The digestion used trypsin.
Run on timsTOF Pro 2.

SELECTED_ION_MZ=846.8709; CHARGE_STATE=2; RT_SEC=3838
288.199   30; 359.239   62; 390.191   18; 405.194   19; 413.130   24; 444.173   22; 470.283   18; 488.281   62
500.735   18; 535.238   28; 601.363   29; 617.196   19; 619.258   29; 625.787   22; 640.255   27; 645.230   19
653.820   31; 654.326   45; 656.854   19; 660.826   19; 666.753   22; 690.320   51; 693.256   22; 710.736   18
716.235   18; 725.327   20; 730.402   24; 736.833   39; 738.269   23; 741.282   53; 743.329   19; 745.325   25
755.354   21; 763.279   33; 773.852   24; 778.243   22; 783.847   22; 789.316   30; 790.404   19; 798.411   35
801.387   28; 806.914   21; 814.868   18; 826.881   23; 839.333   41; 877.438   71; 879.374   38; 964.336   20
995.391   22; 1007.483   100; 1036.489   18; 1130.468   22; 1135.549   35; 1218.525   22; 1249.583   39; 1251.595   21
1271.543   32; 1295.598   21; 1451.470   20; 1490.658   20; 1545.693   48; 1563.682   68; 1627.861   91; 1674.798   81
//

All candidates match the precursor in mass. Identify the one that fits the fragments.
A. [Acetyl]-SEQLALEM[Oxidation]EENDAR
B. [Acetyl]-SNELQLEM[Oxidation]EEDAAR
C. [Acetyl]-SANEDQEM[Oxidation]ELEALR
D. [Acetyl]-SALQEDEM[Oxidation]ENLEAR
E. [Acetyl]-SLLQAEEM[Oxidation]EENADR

C, [Acetyl]-SANEDQEM[Oxidation]ELEALR.

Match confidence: confident
Ions assigned: 877.438: y_7+, 1563.682: y_13+, 359.239: y_3+, 488.281: y_4+, 1545.693: y_13-H2O+, 1249.583: y_10+, 288.199: y_2+, 601.363: y_5+, 730.402: y_6+, 444.173: b_4+, 814.868: precursor-CH4SO++